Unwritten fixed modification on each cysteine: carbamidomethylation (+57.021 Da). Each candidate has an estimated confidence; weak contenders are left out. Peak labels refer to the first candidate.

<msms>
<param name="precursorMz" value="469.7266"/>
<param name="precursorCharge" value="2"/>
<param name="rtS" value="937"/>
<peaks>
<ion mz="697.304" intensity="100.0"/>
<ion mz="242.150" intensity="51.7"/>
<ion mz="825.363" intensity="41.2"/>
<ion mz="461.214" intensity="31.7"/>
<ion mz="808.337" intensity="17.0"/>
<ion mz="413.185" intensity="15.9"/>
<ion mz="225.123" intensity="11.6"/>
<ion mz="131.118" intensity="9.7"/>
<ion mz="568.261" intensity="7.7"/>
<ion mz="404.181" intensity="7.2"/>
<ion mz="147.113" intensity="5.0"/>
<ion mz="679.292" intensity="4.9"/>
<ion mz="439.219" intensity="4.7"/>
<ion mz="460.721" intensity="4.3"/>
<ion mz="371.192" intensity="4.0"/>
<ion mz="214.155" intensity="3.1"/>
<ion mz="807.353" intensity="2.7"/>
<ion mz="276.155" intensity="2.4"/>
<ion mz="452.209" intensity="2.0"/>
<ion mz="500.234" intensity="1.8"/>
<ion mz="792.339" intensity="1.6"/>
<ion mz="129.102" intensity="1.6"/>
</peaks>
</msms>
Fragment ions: 129.102 is y1-H2O | 147.113 is y1 | 214.155 is a2 | 225.123 is b2-NH3 | 242.150 is b2 | 276.155 is y2 | 371.192 is b3 | 404.181 is y6-H2O++ | 413.185 is y6++ | 439.219 is y3 | 460.721 is precursor-H2O++ | 461.214 is precursor-NH3++ | 500.234 is b4 | 568.261 is y4 | 679.292 is y5-H2O | 697.304 is y5 | 792.339 is b6 | 807.353 is y6-H2O | 808.337 is y6-NH3 | 825.363 is y6
Sequence: IQEEYEK
Confidence: very strong
Also possible: none found
Modifications: none; Molecular formula: C41H63N9O16; Calculated monoisotopic mass: 937.4393 Da; Precursor error: -0.7 ppm; Share of listed intensity explained: 96%; Order not shown by the fragments: none

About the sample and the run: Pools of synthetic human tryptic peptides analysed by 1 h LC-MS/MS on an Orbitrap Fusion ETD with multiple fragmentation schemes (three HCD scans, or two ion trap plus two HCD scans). Fragmentation used: HCD. Sample: chemically synthesised peptides.